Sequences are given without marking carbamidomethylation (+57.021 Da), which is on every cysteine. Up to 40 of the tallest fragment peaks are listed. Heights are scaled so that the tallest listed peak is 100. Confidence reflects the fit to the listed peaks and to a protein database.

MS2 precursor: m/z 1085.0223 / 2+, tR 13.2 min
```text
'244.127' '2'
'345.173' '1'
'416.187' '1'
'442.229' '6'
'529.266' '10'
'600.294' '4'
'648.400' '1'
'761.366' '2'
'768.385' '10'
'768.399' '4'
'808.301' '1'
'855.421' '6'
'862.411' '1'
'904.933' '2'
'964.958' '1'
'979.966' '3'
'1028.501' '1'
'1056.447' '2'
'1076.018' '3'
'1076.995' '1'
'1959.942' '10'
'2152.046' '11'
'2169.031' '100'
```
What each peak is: y2 at 244.13 | y3 at 345.17 | y4 at 442.23 | y5 at 529.27 | y6 at 600.29 | y8 at 768.39 | y9 at 855.42 | precursor-H2O++ at 1076.02 | precursor at 2169.03
Leading candidate: AKPAAQSEEETATSPAASPTPQ, 90%
Precursor error: +3.1 ppm
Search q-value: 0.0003
Taxon: Mus musculus
Peptide ends: one end was not made by the enzyme
Residues the ladder does not order: A1-T13, P15-A16, P21-Q22

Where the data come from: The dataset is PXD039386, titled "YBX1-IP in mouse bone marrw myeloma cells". The sample originates from Mus musculus. Sample details: material: bone marrow myeloma cells; treatment: immunoprecipitation with anti-YBX1 antibody; extract: YBX1 immunoprecipitate, in-gel trypsin digest. Digestion protease: trypsin. The mass spectrometer used was Q Exactive HF, with CID as the fragmentation method.